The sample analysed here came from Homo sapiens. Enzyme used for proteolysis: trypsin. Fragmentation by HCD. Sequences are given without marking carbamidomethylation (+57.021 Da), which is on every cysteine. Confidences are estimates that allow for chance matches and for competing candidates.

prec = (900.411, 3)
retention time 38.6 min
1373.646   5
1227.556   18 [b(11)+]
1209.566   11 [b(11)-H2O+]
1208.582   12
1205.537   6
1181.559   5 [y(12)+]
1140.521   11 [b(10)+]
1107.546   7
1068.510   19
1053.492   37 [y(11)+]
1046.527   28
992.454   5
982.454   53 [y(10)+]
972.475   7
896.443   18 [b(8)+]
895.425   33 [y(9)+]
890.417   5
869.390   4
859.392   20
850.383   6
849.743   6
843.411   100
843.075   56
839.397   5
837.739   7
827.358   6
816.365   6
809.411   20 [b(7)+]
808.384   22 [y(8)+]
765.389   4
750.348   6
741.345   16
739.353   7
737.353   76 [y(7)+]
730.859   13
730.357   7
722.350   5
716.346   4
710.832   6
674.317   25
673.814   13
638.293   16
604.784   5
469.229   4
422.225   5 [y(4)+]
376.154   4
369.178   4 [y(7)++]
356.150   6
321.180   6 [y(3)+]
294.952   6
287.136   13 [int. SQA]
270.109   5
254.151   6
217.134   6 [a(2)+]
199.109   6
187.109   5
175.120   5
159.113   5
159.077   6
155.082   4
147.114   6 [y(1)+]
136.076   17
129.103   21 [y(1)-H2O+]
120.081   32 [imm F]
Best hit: FPPPQELSQ[Deamidated]DSFGSQASSAPSMTSSK (strong, 90%) or FPPPQ[Deamidated]ELSQDSFGSQASSAPSMTSSK (very weak, 10%)
Modified residues: deamidation on Q9
Molecular formula: C115H175N29O44S
Share of listed intensity explained: 44%
Bonds covered: 13 of 25
Protein match: AT-rich interactive domain-containing protein 1A (ARID1A, O14497)
Protein's organism: Homo sapiens
Measured neutral mass: 2698.211 Da
Order not shown by the fragments: F1-L7, Q9-D10, F12-S14, P20-M22